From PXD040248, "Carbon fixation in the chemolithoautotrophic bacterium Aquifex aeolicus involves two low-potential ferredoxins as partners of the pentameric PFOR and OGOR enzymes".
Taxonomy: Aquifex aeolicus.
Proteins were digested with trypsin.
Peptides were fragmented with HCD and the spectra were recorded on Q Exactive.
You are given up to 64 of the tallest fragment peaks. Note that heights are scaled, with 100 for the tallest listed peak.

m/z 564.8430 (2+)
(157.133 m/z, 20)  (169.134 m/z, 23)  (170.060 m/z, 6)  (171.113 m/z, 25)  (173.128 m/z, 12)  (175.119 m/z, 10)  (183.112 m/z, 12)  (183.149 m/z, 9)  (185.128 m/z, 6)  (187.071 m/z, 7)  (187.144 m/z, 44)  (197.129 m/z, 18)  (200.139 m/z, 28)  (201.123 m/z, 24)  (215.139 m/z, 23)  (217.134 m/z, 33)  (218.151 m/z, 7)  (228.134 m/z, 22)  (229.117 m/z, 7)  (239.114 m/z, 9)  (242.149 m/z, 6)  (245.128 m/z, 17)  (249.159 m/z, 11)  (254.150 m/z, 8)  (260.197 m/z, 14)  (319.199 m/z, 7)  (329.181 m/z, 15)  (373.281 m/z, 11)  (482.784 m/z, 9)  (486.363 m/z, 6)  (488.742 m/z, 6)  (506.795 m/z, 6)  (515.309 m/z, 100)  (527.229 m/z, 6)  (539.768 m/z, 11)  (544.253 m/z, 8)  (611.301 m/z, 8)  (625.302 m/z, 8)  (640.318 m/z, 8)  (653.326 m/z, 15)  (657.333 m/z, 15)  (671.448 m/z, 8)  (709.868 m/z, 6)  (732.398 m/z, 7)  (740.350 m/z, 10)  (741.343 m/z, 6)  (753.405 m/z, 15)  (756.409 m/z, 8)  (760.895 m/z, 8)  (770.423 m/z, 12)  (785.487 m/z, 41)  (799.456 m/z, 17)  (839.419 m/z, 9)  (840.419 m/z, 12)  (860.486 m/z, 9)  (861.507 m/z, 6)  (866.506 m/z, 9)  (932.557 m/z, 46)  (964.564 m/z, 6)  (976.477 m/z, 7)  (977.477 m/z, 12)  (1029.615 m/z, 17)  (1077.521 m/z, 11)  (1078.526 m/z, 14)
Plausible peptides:
1. VPFNNAILIK (0.99)
Elemental formula: C54H89N13O13; Theoretical neutral mass: 1127.6703 Da; Share of listed intensity explained: 36%; Backbone bonds with an ion: 7 of 9; Source protein: Type II/III secretion system secretin-like domain-containing protein (aq_585, O66850); Protein positions: 432-441; Measured neutral mass: 1127.671 Da; Peptide ends: one end was not made by the enzyme; Order taken from the database: N5-A6, I9-K10
Peak identities: y9 2+ (515.309), y8 (932.557), y7 (785.487), a2 (169.134), b2 (197.129), y9 (1029.615), int. PFNNAI (657.333), y2 (260.197), y3 (373.281), y6 (671.448), b6-H2O (625.302), int. PFNNA (544.253), b7 (756.409), y4 (486.363), y9-NH3 2+ (506.795), b9-H2O (964.564)